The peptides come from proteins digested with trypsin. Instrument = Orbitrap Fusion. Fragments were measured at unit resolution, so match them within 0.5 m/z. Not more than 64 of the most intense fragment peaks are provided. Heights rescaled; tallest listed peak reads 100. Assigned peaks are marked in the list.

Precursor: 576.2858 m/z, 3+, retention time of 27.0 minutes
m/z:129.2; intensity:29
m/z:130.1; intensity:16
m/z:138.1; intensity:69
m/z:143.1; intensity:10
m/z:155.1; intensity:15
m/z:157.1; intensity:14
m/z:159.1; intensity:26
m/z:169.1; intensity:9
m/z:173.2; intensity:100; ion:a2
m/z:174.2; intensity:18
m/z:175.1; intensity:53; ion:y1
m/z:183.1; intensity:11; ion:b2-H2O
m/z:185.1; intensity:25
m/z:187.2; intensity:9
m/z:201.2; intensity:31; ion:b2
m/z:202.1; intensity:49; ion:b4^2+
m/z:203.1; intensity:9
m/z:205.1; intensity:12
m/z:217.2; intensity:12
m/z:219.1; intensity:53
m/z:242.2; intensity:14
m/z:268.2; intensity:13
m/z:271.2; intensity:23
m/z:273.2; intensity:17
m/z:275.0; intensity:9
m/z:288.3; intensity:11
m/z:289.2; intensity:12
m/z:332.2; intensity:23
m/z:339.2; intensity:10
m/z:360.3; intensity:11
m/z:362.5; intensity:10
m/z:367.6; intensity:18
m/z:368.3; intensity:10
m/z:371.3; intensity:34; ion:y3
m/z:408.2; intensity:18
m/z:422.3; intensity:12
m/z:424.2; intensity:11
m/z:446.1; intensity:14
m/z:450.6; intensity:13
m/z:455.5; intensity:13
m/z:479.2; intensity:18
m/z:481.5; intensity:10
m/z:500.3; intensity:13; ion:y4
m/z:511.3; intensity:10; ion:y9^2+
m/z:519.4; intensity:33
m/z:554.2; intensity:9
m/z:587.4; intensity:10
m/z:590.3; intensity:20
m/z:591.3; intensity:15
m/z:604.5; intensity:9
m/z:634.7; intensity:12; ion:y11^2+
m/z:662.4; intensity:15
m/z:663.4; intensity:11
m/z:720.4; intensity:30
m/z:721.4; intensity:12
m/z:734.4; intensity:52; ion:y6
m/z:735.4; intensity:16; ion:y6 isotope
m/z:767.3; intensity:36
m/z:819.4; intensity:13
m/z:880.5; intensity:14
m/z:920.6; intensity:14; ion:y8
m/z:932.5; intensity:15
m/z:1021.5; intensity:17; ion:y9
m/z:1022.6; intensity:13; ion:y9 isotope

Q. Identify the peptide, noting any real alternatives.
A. TVTTGM(ox)VTGEPHEPVR [secure, 99%]

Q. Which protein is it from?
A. Putative ligase MSMEG_5435/MSMEI_5285 (MSMEG_5435, A0R3D6), residues 14 to 29.

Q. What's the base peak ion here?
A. For m/z 173.2, the assignment is a2: the first 2 residues (TV), charge 1+, minus CO.